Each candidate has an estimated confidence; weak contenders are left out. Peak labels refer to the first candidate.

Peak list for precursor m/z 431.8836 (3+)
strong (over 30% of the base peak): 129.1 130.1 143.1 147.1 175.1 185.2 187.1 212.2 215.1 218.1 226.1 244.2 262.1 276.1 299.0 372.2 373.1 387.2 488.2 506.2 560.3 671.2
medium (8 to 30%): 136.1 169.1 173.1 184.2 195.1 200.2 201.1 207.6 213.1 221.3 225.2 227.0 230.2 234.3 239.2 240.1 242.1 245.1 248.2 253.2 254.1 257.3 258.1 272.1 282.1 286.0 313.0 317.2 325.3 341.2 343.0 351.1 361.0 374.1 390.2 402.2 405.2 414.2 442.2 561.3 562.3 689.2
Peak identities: 129.1 = y1-18, 147.1 = y1, 248.2 = a2, 262.1 = y2, 276.1 = b2, 387.2 = b3-18 or b7-18^2, 390.2 = y3, 405.2 = b3, 488.2 = b4-18, 506.2 = b4, 560.3 = y5, 561.3 = y5 M+1, 689.2 = y6
Candidates: {"M[Oxidation]KETVEGLQDK": "99%"}
Explained intensity: 28%; Precursor neutral mass: 1292.629 Da; Residues the ladder does not order: M1-K2, G7-L8

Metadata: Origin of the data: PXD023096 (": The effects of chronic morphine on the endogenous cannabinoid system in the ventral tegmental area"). The sample derives from Rattus norvegicus. Sample conditions: strain: Sprague Dawley; material: ventral tegmental area tissue; extract: RIPA lysate, SDS-PAGE in-gel trypsin digest. Instrument for these spectra: Orbitrap Fusion Lumos. Fragments were measured at unit resolution, so match them within 0.5 m/z.